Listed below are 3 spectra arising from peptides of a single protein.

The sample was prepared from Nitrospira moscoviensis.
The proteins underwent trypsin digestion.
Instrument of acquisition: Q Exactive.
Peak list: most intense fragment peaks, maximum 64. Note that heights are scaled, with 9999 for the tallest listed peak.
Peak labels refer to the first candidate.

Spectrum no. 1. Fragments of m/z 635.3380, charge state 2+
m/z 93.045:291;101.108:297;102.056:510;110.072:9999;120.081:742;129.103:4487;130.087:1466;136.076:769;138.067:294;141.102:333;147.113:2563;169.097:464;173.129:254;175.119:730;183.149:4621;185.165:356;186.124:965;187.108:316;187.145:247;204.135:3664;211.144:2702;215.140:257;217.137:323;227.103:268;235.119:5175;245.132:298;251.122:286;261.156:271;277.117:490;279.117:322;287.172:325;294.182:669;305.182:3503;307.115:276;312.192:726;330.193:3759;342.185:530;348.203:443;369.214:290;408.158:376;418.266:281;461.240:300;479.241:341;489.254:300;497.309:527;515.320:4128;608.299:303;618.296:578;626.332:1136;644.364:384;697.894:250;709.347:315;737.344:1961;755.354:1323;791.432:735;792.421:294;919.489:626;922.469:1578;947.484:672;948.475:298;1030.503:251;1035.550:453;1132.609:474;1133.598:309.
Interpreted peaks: {"147.113": "y(1)", "204.135": "y(2)", "305.182": "y(3)", "418.266": "y(4)", "515.320": "y(5)", "644.364": "y(6)", "791.432": "y(7)", "922.469": "y(8)", "1035.550": "y(9)", "1132.609": "y(10)", "235.119": "b(2)", "348.203": "b(3)", "479.241": "b(4)", "755.354": "b(6)", "129.103": "y(1)-H2O", "130.087": "y(1)-NH3", "186.124": "y(2)-H2O", "187.108": "y(2)-NH3", "287.172": "y(3)-H2O", "497.309": "y(5)-H2O", "330.193": "b(3)-H2O", "608.299": "b(5)-H2O", "737.344": "b(6)-H2O", "947.484": "b(8)-H2O", "626.332": "prec-H2O²⁺", "183.149": "int. PI-CO", "187.145": "int. LT-CO", "211.144": "int. PI", "215.140": "int. LT", "217.137": "int. IM-CO", "227.103": "int. EP", "245.132": "int. IM", "251.122": "int. MF-CO", "277.117": "int. FE", "279.117": "int. MF", "294.182": "int. PLT-H2O", "312.192": "int. PLT", "342.185": "int. PIM", "369.214": "int. PLTG", "408.158": "int. MFE", "489.254": "int. PIMF", "618.296": "int. PIMFE", "101.108": "immonium K", "102.056": "immonium E", "110.072": "immonium H", "120.081": "immonium F"}
Proposed sequence: HPIMFEPLTGK
Estimated confidence: 99%

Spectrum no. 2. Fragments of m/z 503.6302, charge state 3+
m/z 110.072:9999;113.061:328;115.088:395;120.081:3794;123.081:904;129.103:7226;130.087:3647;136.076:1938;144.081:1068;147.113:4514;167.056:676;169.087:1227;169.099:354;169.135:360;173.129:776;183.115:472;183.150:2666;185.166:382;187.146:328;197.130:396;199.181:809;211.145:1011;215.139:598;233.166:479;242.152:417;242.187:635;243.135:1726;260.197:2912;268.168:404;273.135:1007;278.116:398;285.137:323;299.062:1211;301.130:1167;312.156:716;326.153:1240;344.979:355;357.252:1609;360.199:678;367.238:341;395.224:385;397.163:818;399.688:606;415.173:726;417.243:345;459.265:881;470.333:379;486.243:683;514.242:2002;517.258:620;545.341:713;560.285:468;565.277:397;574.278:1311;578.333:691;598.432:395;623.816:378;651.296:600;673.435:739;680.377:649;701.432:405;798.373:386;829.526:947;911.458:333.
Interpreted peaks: {"147.113": "y(1)", "260.197": "y(2)", "357.252": "y(3)", "470.333": "y(4)", "598.432": "y(5)", "301.130": "b(2)", "415.173": "b(3)", "514.242": "b(4)", "651.296": "b(5)", "326.153": "b(5)²⁺", "798.373": "b(6)", "399.688": "b(6)²⁺", "911.458": "b(7)", "129.103": "y(1)-H2O", "130.087": "y(1)-NH3", "242.187": "y(2)-H2O", "397.163": "b(3)-H2O", "273.135": "a(2)", "486.243": "a(4)", "183.150": "int. LP-CO", "211.145": "int. LP", "278.116": "int. YN", "285.137": "int. HF", "110.072": "immonium H", "120.081": "immonium F", "136.076": "immonium Y"}
Proposed sequence: HYNVHFIKLPIK
Estimated confidence: 99%

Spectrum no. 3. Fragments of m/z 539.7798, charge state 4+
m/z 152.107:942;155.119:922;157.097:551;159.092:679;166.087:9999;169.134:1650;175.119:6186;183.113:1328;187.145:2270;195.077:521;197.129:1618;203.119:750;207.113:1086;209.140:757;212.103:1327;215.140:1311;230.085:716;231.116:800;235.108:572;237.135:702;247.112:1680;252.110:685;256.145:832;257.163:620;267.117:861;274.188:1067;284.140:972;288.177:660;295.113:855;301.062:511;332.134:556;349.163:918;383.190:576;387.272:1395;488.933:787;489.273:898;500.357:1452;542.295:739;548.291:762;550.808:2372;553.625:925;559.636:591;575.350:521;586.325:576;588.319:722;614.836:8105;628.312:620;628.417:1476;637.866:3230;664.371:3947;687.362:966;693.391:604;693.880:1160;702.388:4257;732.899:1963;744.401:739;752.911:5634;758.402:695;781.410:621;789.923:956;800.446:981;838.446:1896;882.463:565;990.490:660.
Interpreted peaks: {"175.119": "y(1)", "575.350": "y(4)", "288.177": "y(4)²⁺", "550.808": "y(8)²⁺", "586.325": "y(9)²⁺", "614.836": "y(10)²⁺", "664.371": "y(11)²⁺", "732.899": "y(12)²⁺", "488.933": "y(12)³⁺", "789.923": "y(13)²⁺", "838.446": "y(14)²⁺", "247.112": "b(2)", "687.362": "y(5)-NH3", "800.446": "y(6)-NH3", "542.295": "y(8)-NH3²⁺", "781.410": "y(13)-NH3²⁺", "183.113": "b(2)-CH4SO", "628.312": "b(6)-CH4SO", "349.163": "int. PNH", "159.092": "immonium W"}
Proposed sequence: VM[+15.9949]FSPNHVGAPWLEMIRR
Estimated confidence: 99%
Likely interfering peptide: LTEVRDFEQLIVR, charge 3, m/z 539.97; its peaks: b(2) 215.140, y(2) 274.188, y(3) 387.272, y(4) 500.357, y(5) 628.417, b(8) 990.490

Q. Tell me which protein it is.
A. Plastocyanin-like domain-containing protein (NITMOv2_3660, A0A0K2GHG0).